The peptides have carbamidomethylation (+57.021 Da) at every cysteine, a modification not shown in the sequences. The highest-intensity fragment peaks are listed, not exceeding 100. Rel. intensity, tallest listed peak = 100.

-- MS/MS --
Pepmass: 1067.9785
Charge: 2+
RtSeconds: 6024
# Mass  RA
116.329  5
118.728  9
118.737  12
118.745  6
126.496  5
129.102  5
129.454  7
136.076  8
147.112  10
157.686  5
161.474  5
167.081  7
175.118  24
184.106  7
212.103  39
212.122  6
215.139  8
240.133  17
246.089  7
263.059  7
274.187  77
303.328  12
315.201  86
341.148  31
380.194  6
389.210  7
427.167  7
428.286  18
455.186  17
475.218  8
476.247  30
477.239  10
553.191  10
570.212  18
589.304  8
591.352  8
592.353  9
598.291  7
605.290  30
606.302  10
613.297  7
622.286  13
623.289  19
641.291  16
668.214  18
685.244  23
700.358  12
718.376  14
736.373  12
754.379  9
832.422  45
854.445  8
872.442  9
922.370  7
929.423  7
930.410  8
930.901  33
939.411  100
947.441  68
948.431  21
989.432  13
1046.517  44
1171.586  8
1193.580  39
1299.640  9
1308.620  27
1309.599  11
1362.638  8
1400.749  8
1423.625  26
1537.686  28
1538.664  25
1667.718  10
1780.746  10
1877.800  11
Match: ASVPNENDDFVDNLESDVR - 99%
Modified residues: none | Theoretical neutral mass: 2133.9451 Da | Precursor error: -1.2 ppm | Intensity explained: 60% | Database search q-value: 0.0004 | Measured neutral mass: 2133.942 Da | Termini: one end was not made by the enzyme | Order not shown by the fragments: A1-V3, N5-E6
Interpreted peaks: y16(2+) (939.41) | y2 (274.19) | y8 (947.44) | y7 (832.42) | y9 (1046.52) | y10 (1193.58) | PN internal (212.10) | y16-NH3(2+) (930.90) | PNE internal (341.15) | y4 (476.25) | y5 (605.29) | y13 (1537.69) | y11 (1308.62) | y12 (1423.63) | y1 (175.12) | PNENDD internal (685.24) | PNEND internal (570.21) | PNEN internal (455.19) | b3-H2O (240.13) | y6 (718.38) | y6-H2O (700.36) | y16 (1877.80) | y15 (1780.75) | y8-NH3 (930.41) | PN-CO internal (184.11) | b6 (598.29) | y3 (389.21) | y8-H2O (929.42)

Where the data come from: The proteins underwent trypsin digestion. The data were collected using HCD fragmentation.